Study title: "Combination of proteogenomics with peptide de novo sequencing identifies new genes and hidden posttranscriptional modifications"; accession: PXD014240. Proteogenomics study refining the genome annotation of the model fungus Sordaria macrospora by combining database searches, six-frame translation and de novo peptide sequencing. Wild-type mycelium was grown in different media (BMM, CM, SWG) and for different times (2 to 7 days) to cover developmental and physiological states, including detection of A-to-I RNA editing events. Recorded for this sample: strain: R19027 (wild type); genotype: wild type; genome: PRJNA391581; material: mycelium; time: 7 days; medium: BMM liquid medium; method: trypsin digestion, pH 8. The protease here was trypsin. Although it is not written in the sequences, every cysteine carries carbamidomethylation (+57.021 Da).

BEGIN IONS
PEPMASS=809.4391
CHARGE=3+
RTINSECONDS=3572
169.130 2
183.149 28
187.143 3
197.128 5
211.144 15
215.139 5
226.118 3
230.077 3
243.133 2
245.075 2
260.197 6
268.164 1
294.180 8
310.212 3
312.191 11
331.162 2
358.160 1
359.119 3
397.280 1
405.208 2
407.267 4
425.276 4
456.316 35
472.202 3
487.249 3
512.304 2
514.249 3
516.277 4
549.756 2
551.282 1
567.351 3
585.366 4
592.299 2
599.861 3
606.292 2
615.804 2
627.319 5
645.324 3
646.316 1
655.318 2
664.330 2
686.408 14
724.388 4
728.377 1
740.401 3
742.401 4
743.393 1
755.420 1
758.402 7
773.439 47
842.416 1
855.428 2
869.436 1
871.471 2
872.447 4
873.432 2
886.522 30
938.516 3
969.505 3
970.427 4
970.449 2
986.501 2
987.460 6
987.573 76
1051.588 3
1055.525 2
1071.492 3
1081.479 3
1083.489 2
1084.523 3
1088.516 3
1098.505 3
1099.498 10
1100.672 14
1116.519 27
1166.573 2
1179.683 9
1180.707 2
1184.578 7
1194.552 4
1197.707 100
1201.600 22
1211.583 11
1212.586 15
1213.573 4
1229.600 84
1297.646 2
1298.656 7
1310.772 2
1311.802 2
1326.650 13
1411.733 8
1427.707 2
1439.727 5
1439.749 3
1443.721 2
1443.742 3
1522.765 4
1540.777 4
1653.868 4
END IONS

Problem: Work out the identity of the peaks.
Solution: 260.197: y2, 456.316: y4, 585.366: y5, 686.408: y6, 773.439: y7, 886.522: y8, 987.573: y9, 1197.707: y11, 331.162: b3, 516.277: b5, 645.324: b6, 758.402: b7, 872.447: b8, 987.460: b9, 1116.519: b10, 1229.600: b11, 1326.650: b12, 1439.749: b13, 1540.777: b14, 1653.868: b15, 567.351: y5-H2O, 755.420: y7-H2O, 1179.683: y11-H2O, 226.118: b2-H2O, 740.401: b7-H2O, 855.428: b8-NH3, 970.449: b9-NH3, 1098.505: b10-H2O, 1099.498: b10-NH3, 549.756: b10-H2O++, 1211.583: b11-H2O, 1212.586: b11-NH3, 606.292: b11-H2O++, 655.318: b12-NH3++, 1522.765: b14-H2O, 1088.516: a10, 1201.600: a11, 1298.656: a12, 1411.733: a13, 183.149: internal-LP-CO, 187.143: internal-IT-CO, 197.128: internal-PV, 211.144: internal-LP, 215.139: internal-IT, 230.077: internal-ND, 243.133: internal-EL, 245.075: internal-DE, 294.180: internal-PIT-H2O, 310.212: internal-PVI, 312.191: internal-PIT, 358.160: internal-DEL, 359.119: internal-NDE, 425.276: internal-LPIT, 472.202: internal-ELND, 512.304: internal-PITLS

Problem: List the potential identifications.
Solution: {"KDSGKELNDELPITLSTEPVIK": "very high, 99%"}

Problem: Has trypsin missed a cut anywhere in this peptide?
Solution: The peptide has 2, after K1 and K5.

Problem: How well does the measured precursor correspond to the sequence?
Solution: We calculate m/z 809.4390, so the error is +0.1 ppm.

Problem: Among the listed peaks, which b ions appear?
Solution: b3, b5, b6, b7, b8, b9, b10, b11, b12, b13, b14 and b15.